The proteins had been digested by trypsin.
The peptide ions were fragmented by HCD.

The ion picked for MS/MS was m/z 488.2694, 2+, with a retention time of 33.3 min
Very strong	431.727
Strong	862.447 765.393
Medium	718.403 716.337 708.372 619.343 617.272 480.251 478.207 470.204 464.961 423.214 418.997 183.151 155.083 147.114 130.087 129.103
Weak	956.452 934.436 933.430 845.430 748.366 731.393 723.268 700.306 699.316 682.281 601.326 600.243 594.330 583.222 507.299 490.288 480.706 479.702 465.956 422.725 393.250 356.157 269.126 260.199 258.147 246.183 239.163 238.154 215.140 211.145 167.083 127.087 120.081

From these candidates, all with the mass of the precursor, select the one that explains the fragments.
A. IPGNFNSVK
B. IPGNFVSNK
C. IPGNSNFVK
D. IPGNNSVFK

IPGNSNFVK, listed as C.

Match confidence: confident
What each peak is: 120.08 [imm F], 127.09 [int. PG-CO], 129.10 [y1-H2O], 130.09 [y1-NH3], 147.11 [y1], 155.08 [int. PG], 183.15 [a2], 211.15 [b2], 246.18 [y2], 269.13 [int. PGN], 356.16 [int. PGNS], 393.25 [y3], 422.73 [y8-H2O++], 423.21 [y8-NH3++], 431.73 [y8++], 470.20 [int. PGNSN], 507.30 [y4], 594.33 [y5], 617.27 [int. PGNSNF], 708.37 [y6], 748.37 [y7-NH3], 765.39 [y7], 862.45 [y8]